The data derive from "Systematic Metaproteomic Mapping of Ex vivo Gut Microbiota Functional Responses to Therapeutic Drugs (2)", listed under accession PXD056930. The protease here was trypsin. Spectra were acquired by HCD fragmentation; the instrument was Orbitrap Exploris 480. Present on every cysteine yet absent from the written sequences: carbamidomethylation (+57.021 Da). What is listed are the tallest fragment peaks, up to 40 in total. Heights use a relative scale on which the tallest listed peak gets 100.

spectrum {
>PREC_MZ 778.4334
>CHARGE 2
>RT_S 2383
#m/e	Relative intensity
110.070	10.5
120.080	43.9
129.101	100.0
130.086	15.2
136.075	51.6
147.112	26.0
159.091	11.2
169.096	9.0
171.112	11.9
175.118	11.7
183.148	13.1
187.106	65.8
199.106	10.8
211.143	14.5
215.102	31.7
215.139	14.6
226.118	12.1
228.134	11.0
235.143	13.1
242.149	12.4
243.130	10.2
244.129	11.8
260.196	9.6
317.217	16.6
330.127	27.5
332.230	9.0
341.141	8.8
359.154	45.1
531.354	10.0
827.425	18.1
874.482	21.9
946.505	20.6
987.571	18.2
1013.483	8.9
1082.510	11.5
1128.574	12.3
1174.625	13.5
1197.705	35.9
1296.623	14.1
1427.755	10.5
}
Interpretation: KDDPLIEVDTIGLK (99%)
PTMs: none | Chemical formula: C69H118N16O24 | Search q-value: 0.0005 | Measured neutral mass: 1554.852 Da | Order not shown by the fragments: P4-L5, E7-D9, T10-I11
Peak identities: y1-18 = 129.101; y1-17 = 130.086; y1 = 147.112; b2-18 = 226.118; b2 = 244.129; y2 = 260.196; y3 = 317.217; b3-18 = 341.141; b3 = 359.154; y5 = 531.354; y8 = 874.482; y9 = 987.571; y11 = 1197.705; y13 = 1427.755